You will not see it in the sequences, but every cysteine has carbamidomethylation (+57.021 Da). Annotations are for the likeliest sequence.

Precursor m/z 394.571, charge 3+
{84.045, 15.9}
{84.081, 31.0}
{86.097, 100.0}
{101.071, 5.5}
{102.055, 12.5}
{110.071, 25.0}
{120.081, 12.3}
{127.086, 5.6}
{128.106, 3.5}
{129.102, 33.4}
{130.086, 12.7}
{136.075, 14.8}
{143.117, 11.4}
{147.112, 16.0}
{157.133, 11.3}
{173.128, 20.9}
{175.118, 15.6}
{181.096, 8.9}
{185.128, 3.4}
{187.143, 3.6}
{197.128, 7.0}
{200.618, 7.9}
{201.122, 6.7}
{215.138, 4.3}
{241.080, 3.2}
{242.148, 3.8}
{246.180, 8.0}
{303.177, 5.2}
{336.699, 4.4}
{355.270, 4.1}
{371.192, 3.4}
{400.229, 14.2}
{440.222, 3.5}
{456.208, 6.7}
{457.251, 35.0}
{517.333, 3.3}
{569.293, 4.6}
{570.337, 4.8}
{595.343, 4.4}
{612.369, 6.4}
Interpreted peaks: imm L/I at 86.097; y4 at 457.251; imm K-NH3 at 84.081; imm E-H2O at 84.045; y1 at 175.118; y3 at 400.229; imm E at 102.055; y3^2 at 200.618; b5 at 612.369; imm Q at 101.071; y2 at 303.177; y5 at 570.337; b5-NH3 at 595.343; b3 at 355.270; y4-NH3 at 440.222; internal LQE at 371.192
Sequence: KLLQELGPQR
Probability correct: 0.99
Other candidates: none close
Modifications: none | Elemental formula: C52H92N16O15 | Calculated mass: 1180.6928 Da | Bond coverage: 6 of 9 | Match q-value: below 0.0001 | Protein match: Uroporphyrinogen decarboxylase (hemE, B7GB77) | Location: 320-329 | Protein's organism: Phaeodactylum tricornutum | Observed mass: 1180.691 Da

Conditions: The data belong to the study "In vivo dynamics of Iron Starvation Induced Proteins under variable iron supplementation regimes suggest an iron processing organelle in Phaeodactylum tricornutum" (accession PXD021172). The sample was prepared from Phaeodactylum tricornutum. Experimental condition: material: cells. Digest: trypsin. Run on Q Exactive Plus.